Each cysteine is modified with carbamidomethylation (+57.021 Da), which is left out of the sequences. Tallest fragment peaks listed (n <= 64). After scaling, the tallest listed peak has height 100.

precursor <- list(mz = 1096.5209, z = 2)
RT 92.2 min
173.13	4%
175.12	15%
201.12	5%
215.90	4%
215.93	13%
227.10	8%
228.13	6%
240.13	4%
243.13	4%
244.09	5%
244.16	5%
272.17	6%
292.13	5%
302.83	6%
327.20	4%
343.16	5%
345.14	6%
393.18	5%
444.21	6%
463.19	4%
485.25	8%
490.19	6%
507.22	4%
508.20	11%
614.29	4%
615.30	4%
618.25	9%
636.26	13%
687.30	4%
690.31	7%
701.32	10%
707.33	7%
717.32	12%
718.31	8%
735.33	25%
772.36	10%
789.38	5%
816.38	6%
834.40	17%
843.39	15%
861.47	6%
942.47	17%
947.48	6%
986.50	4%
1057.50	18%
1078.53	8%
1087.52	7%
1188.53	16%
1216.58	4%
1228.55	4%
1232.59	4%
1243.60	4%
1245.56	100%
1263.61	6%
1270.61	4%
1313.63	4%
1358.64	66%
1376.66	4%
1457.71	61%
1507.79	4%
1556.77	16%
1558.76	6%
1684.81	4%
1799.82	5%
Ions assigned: 1245.56: y11, 1358.64: y12, 1457.71: y13, 735.33: b7, 1057.50: y9, 942.47: y8, 834.40: b8, 1556.77: y14, 1188.53: y10, 843.39: y7, 175.12: y1, 636.26: b6, 717.32: b7-H2O, 508.20: b5, 772.36: y6, 701.32: y5, 618.25: b6-H2O, 718.31: b7-NH3, 485.25: y3, 707.33: a7, 1087.52: precursor-H2O(2+), 444.21: internal TDQV, 228.13: internal QV, 490.19: b5-H2O, 816.38: b8-H2O, 345.14: internal TDQ, 947.48: b9, 343.16: internal DQV, 393.18: b4, 244.09: internal DQ, 292.13: b3, 327.20: internal QVV, 1684.81: y15, 614.29: y4, 986.50: b10-H2O
Sequence: AGYTDQVVIGMDVAASEFYR
Posterior probability: 99%
Modified residues: none | Calculated mass: 2191.0256 Da | Error: +0.8 ppm | Explained intensity: 78% | Source protein: Alpha-enolase (Eno1, P17182) | Organism: Mus musculus | Measured neutral mass: 2191.027 Da | Order not fixed by the main ion series: A1-Y3, F18-Y19

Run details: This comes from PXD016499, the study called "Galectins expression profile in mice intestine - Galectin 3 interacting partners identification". Sample origin: Mus musculus. Proteins were cut into peptides with trypsin. Fragmentation technique: HCD.